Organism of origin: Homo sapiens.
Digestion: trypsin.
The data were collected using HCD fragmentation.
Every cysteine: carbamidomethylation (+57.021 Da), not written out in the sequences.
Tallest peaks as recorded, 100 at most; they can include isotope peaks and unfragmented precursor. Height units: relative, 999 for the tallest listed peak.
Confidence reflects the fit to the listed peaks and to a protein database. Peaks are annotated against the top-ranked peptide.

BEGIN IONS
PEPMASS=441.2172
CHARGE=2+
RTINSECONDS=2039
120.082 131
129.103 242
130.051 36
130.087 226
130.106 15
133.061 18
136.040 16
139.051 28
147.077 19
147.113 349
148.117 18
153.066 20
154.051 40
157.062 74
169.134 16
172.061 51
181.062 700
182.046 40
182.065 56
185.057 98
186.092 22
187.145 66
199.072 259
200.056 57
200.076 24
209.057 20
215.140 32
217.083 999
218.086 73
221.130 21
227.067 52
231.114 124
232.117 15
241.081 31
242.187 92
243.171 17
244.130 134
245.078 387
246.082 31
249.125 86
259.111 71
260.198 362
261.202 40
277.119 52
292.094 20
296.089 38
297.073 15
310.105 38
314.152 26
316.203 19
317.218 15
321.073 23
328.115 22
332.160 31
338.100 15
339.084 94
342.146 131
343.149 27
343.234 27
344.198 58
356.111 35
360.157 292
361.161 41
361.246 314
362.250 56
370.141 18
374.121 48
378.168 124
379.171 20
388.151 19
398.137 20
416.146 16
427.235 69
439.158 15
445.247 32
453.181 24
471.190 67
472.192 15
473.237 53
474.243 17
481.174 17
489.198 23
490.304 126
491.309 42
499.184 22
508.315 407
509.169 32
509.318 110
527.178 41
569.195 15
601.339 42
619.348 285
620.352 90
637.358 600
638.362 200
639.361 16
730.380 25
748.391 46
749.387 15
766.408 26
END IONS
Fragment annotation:
120.082,F immonium
129.103,y1-H2O
130.087,y1-NH3
130.106,y1-H2O+i
147.113,y1
148.117,y1+i
187.145,internal TL-CO
215.140,internal TL
217.083,a2
218.086,a2+i
221.130,internal FT-CO
227.067,b2-H2O
231.114,internal FT-H2O
232.117,internal FT-H2O+i
242.187,y2-H2O
243.171,y2-NH3
245.078,b2
246.082,b2+i
249.125,internal FT
259.111,internal EF-H2O
260.198,y2
261.202,y2+i
277.119,internal EF
343.234,y3-H2O
356.111,b3-H2O
360.157,internal EFT-H2O
361.161,internal EFT-H2O+i
361.246,y3
362.250,y3+i
374.121,b3
378.168,internal EFT
379.171,internal EFT+i
490.304,y4-H2O
491.309,y4-H2O+i
508.315,y4
509.318,y4+i
619.348,y5-H2O
620.352,y5-H2O+i
637.358,y5
638.362,y5+i
639.361,y5+2i
748.391,y6-H2O
749.387,y6-H2O+i
766.408,y6
What it could be:
- DEEFTLK, almost certain, 99%
Modifications: none
Calculated monoisotopic mass: 880.4178 Da
Precursor mass error: +2.3 ppm
Matched intensity: 69%
Source protein: Fascin-2 (FSCN2, O14926)
Position in protein: 371-377
Measured neutral mass: 880.420 Da
Residues whose order the peaks leave open: none